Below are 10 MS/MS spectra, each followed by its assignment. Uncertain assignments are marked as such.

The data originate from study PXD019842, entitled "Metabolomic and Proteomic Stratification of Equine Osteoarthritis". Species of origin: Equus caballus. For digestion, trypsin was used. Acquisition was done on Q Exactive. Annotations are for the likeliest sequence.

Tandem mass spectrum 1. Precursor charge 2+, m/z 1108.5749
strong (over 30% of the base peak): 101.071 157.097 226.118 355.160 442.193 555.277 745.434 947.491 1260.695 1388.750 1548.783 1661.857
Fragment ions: 745.434 is y6 | 947.491 is y8 +SD | 1260.695 is y11 +SLI | 1388.750 is y13 +GA | 1548.783 is y14 +C(cam) | 1661.857 is y15 +L | 442.193 is b4 | 555.277 is b5 +L | 157.097 is a2 | 226.118 is internal-PQ | 355.160 is internal-PQE | 101.071 is imm. Q
Peptide matches:
1. SPQELLC(cam)GASLISDRWVLTA: 90%
Calculated mass: 2215.1307 Da | Precursor error: +2.0 ppm | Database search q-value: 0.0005 | Termini: one end was not made by the enzyme

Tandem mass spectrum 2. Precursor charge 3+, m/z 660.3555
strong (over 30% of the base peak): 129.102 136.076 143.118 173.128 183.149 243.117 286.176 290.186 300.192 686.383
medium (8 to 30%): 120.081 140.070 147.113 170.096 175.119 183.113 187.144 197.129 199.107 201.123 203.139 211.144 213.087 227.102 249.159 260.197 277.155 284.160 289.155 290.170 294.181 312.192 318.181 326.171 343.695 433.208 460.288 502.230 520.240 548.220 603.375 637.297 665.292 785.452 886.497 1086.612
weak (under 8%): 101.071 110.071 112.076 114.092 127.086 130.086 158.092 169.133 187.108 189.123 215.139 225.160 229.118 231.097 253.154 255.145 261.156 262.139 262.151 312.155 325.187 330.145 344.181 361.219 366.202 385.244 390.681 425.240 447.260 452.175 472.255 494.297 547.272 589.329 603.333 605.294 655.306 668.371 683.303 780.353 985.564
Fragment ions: 175.119 is y1 +R | 262.151 is y2 +S | 361.219 is y3 +V | 460.288 is y4 +V | 589.329 is y5 +E | 686.383 is y6 +P | 343.695 is y6²⁺ | 785.452 is y7 +V | 886.497 is y8 +T | 985.564 is y9 +V | 1086.612 is y10 +T | 318.181 is b2 +(cam)-LF | 433.208 is b3 +D | 520.240 is b4 +S | 683.303 is b5 +Y | 780.353 is b6 +P | 158.092 is y1-NH3 | 668.371 is y6-H2O | 502.230 is b4-H2O | 665.292 is b5-H2O | 143.118 is a1 | 290.186 is a2 | 655.306 is a5 | 286.176 is internal-VVS | 294.181 is internal-PIT-H2O | 300.192 is internal-VTV | 312.192 is internal-PIT | 326.171 is internal-VPE | 425.240 is internal-VPEV | 120.081 is imm. F | 136.076 is imm. Y
Peptide matches:
1. (cam)-LFDSYPITVTVPEVVSR: 75%

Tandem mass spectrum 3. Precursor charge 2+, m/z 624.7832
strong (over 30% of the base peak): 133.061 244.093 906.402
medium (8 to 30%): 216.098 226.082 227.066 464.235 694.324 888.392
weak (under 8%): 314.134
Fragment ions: 464.235 is y4 | 694.324 is y6 +TE | 906.402 is y8 +PD | 244.093 is b2 +DQ | 888.392 is y8-H2O | 226.082 is b2-H2O | 227.066 is b2-NH3 | 216.098 is a2 | 314.134 is internal-PDT
Peptide matches:
1. DQVPDTESETK: 90%
Calculated mass: 1247.5517 Da | Precursor error: +0.1 ppm | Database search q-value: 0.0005 | Termini: one end was not made by the enzyme

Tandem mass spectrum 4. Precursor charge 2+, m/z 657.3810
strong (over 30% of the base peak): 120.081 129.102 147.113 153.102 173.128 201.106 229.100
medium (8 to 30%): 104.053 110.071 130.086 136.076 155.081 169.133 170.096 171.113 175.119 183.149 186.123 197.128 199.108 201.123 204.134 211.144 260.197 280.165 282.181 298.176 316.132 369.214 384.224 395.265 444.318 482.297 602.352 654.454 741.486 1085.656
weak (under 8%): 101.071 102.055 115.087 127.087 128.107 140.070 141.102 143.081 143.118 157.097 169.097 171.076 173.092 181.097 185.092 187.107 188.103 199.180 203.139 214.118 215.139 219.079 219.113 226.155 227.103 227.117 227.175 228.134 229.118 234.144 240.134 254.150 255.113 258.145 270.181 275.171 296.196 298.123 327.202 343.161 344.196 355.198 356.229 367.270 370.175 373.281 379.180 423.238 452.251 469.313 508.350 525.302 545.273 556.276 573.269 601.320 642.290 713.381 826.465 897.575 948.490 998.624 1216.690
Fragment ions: 147.113 is y1 +K | 260.197 is y2 +I | 373.281 is y3 +L | 444.318 is y4 +A | 654.454 is y6 +PL | 741.486 is y7 +S | 897.575 is y9 +GV | 998.624 is y10 +T | 1085.656 is y11 +S | 1216.690 is y12 +M | 229.100 is b2 +PM | 316.132 is b3 +S | 573.269 is b6 +TGV | 129.102 is y1-H2O | 130.086 is y1-NH3 | 298.123 is b3-H2O | 642.290 is b7-H2O | 201.106 is a2 | 545.273 is a6 | 240.134 is internal-TGV-H2O | 258.145 is internal-TGV | 280.165 is internal-SPL-H2O | 282.181 is internal-PLA | 298.176 is internal-SPL | 369.214 is internal-SPLA | 395.265 is internal-PLAL | 508.350 is internal-PLALI | 104.053 is imm. M
Peptide matches:
1. PMSTGVSPLALIK: 99%
Calculated mass: 1312.7425 Da | Precursor error: +3.8 ppm | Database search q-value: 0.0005

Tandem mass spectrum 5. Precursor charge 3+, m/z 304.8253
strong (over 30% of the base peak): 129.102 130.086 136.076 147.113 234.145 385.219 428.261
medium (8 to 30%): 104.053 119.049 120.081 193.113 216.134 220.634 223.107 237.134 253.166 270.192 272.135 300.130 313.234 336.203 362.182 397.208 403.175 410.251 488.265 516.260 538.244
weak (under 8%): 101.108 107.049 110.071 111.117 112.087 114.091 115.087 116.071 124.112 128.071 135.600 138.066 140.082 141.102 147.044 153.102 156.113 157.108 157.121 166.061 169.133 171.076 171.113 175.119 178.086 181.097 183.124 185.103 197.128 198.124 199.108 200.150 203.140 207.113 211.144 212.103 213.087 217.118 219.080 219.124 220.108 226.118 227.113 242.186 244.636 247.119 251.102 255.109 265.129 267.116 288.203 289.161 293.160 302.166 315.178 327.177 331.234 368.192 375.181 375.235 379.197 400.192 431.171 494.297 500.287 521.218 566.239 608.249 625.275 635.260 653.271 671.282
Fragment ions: 147.113 is y1 +K | 397.208 is y3 +ID(na) | 199.108 is y3²⁺ | 671.282 is y5 +NC(cam) | 400.192 is y6²⁺ +K | 242.186 is b2 +LK | 516.260 is b4 +NC(cam) | 315.178 is b5²⁺ +I | 129.102 is y1-H2O | 130.086 is y1-NH3 | 379.197 is y3-H2O | 653.271 is y5-H2O | 488.265 is a4 | 101.108 is imm. K
Peptide matches:
1. LKNC(cam)IDK + a sodium ion in place of a proton (+21.982 Da) (site open): 90%

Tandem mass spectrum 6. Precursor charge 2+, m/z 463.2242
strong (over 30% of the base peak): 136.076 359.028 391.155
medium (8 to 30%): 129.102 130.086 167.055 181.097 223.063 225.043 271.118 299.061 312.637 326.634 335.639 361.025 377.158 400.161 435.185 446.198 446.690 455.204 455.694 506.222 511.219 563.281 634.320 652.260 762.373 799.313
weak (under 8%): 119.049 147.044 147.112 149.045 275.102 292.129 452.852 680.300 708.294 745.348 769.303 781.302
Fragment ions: 147.112 is y1 +K | 563.281 is y5 | 634.320 is y6 +A | 762.373 is y7 +Q | 292.129 is b2 +YQ | 708.294 is b6 | 129.102 is y1-H2O | 130.086 is y1-NH3 | 745.348 is y7-NH3 | 275.102 is b2-NH3 | 680.300 is a6 | 136.076 is imm. Y
Peptide matches:
1. YQAPPEAK plus a sodium ion in place of a proton (+21.982 Da), site not determined: 70%
2. YQDSREK: 15%
3. YQESDRK: 5%
Another sequence also explains some of the peaks.

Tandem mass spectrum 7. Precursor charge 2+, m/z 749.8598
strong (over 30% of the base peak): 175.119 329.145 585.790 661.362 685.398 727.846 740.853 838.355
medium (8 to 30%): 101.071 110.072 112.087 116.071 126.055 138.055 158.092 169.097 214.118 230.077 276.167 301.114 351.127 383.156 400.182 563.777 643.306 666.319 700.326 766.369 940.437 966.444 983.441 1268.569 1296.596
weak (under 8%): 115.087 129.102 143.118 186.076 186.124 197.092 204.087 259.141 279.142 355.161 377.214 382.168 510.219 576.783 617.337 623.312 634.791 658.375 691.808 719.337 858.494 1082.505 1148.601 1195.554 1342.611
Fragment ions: 175.119 is y1 +R | 276.167 is y2 +T | 377.214 is y3 +T | 661.362 is y6 +GVQ | 585.790 is y11²⁺ | 643.306 is y12²⁺ +D | 700.326 is y13²⁺ +N | 214.118 is b2 +VN | 329.145 is b3 +D | 400.182 is b4 +A | 838.355 is b8 | 158.092 is y1-NH3 | 259.141 is y2-NH3 | 983.441 is y9-NH3 | 1082.505 is y10-NH3 | 576.783 is y11-H2O²⁺ | 1268.569 is y12-NH3 | 634.791 is y12-NH3²⁺ | 691.808 is y13-NH3²⁺ | 197.092 is b2-NH3 | 382.168 is b4-H2O | 383.156 is b4-NH3 | 186.124 is a2 | 740.853 is prec-H2O²⁺ | 230.077 is internal-ND | 301.114 is internal-NDA | 101.071 is imm. Q | 112.087 is imm. R-NH3
Peptide matches:
1. VNDAVTTDGVQTTR with a sodium ion in place of a proton (+21.982 Da) (unlocalised): 90%

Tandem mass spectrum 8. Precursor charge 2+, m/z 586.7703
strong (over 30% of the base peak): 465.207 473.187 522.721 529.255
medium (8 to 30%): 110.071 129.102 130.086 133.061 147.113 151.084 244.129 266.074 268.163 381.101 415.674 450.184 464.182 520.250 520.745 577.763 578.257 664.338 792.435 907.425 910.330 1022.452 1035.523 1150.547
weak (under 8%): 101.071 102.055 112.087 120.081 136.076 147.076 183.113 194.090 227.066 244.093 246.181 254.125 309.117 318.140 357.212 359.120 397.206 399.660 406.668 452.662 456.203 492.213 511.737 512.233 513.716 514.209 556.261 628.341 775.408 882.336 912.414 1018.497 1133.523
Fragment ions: 147.113 is y1 +K | 246.181 is y2 +V | 792.435 is y6 | 1035.523 is y8 +QD | 266.074 is b2 +D(na)Q | 381.101 is b3 +D | 399.660 is b6²⁺ +FNR | 464.182 is b7²⁺ +E | 513.716 is b8²⁺ +V | 129.102 is y1-H2O | 130.086 is y1-NH3 | 357.212 is y3-H2O | 628.341 is y5-NH3 | 775.408 is y6-NH3 | 1018.497 is y8-NH3 | 910.330 is b7-NH3 | 577.763 is prec-H2O²⁺ | 578.257 is prec-NH3²⁺ | 101.071 is imm. Q | 102.055 is imm. E | 112.087 is imm. R-NH3 | 120.081 is imm. F
Peptide matches:
1. DQDFNREVK and a sodium ion in place of a proton (+21.982 Da), position not fixed by the fragments: 90%

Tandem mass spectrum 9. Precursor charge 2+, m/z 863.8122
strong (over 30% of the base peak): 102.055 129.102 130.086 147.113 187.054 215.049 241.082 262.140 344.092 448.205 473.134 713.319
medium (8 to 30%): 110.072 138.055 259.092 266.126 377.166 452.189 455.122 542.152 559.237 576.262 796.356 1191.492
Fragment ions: 147.113 is y1 +K | 262.140 is y2 +D | 377.166 is y3 +D | 448.205 is y4 +A | 576.262 is y5 +Q | 713.319 is y6 +H | 215.049 is b2 +C(pyrocam)A | 344.092 is b3 +E | 473.134 is b4 +E | 129.102 is y1-H2O | 130.086 is y1-NH3 | 559.237 is y5-NH3 | 796.356 is y7-CH4SO | 455.122 is b4-H2O | 542.152 is b5-H2O | 187.054 is a2 | 241.082 is internal-EE-H2O | 259.092 is internal-EE | 266.126 is internal-HQ | 452.189 is internal-HQAD | 102.055 is imm. E | 110.072 is imm. H
Peptide matches:
1. C(pyrocam)AEESC(cam)FM(ox)HQADDK: 75%

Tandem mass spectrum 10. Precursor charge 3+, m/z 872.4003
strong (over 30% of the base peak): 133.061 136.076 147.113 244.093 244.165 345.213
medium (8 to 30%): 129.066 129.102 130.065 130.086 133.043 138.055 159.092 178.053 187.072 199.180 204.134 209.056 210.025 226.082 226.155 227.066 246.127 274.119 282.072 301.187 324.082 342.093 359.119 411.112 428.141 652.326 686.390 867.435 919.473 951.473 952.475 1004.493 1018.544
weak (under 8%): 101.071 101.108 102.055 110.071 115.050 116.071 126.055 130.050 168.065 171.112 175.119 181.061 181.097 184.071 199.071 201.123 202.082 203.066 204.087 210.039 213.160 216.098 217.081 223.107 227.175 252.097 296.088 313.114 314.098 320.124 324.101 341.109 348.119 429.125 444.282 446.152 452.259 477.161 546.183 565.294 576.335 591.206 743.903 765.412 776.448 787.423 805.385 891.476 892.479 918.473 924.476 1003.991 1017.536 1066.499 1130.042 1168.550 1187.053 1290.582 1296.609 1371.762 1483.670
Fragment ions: 147.113 is y1 +K | 244.165 is y2 +P | 345.213 is y3 +T | 444.282 is y4 +V | 1371.762 is y12 | 686.390 is y12²⁺ | 743.903 is y13²⁺ +N(deam) | 787.423 is y14²⁺ +S | 867.435 is y15²⁺ +C(cam) | 1003.991 is y17²⁺ +C(cam)L | 244.093 is b2 +DQ | 359.119 is b3 +D | 446.152 is b4 +S | 129.102 is y1-H2O | 130.086 is y1-NH3 | 226.155 is y2-H2O | 226.082 is b2-H2O | 227.066 is b2-NH3 | 341.109 is b3-H2O | 342.093 is b3-NH3 | 428.141 is b4-H2O | 429.125 is b4-NH3 | 591.206 is b5-H2O | 216.098 is a2 | 201.123 is internal-TV | 203.066 is internal-DS | 213.160 is internal-LV | 274.119 is internal-SW | 324.101 is internal-YC(cam) | 101.071 is imm. Q | 101.108 is imm. K | 133.043 is imm. C(cam) | 136.076 is imm. Y | 159.092 is imm. W | 1004.493 is y17²⁺ iso1
Peptide matches:
1. DQDSYC(cam)LC(cam)SN(deam)GRQTVSWLVTPK: 98%
Calculated mass: 2614.1792 Da | Precursor error: -0.0 ppm | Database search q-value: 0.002